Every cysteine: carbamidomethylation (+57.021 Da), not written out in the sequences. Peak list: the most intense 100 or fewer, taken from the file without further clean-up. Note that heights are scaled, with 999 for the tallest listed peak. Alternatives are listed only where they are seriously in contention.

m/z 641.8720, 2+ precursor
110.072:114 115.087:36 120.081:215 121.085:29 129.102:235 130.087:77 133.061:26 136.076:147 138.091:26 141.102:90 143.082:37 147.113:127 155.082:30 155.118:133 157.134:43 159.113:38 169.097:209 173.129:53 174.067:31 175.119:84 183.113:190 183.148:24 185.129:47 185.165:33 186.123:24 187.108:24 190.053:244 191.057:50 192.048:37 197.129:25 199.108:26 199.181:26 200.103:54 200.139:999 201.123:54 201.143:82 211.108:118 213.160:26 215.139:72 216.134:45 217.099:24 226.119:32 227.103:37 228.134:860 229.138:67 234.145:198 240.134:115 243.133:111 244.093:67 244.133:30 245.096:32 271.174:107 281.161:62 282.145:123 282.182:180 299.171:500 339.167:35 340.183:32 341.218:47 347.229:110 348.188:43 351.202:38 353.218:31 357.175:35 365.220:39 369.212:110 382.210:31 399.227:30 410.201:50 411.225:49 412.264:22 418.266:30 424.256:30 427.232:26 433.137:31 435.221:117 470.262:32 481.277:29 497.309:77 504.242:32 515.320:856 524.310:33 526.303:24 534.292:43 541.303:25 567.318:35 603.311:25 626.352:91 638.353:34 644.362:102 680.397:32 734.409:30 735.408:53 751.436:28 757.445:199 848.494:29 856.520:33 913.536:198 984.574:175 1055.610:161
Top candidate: NLAAGVLEPAISK
Probability: 99%
Modified residues: none | Calculated monoisotopic mass: 1281.7293 Da | Mass error: +0.2 ppm | Bonds covered: 11 of 12 | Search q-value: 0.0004 | Peptide ends: one end was not made by the enzyme
Peak labels: int(AA-28) (115.09), y(1)-18 (129.10), y(1)-17 (130.09), int(PA-28) (141.10), int(AA) (143.08), y(1) (147.11), int(LA-28) (157.13), int(PA) (169.10), int(IS-28) (173.13), int(IS-18) (183.11), int(LA) (185.13), int(VL-28) (185.17), int(EP-28) (199.11), int(AAG) (200.10), a(2) (200.14), int(IS) (201.12), a(2) iso1 (201.14), b(2)-17 (211.11), int(VL) (213.16), int(LE-28) (215.14), y(2)-18 (216.13), int(EP) (227.10), b(2) (228.13), b(2) iso1 (229.14), y(2) (234.15), int(LE) (243.13), int(LE) iso1 (244.13), a(3) (271.17), b(3)-18 (281.16), b(3)-17 (282.15), int(PAI) (282.18), b(3) (299.17), int(AGVL) (341.22), y(3) (347.23), int(PAIS) (369.21), int(GVLE) (399.23), b(5)-17 (410.20), int(LEPA) (411.23), y(4) (418.27), b(5) (427.23), y(5)-18 (497.31), y(5) (515.32), b(6) (526.30), y(6)-18 (626.35), y(6) (644.36), y(7) (757.45), y(8) (856.52), y(9) (913.54), y(10) (984.57), y(11) (1055.61)

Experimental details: The study's record names Spodoptera frugiperda and Trichoplusia ni. Conditions of this sample: strain: Sf21; material: cells; extract: tryptic peptides, high pH reversed-phase prefractionated; method: MaxQuant Andromeda peak list, HCD FTMS. Proteins were proteolysed with trypsin. Where isotope peaks gave a fragment's charge, it was converted to its singly charged m/z.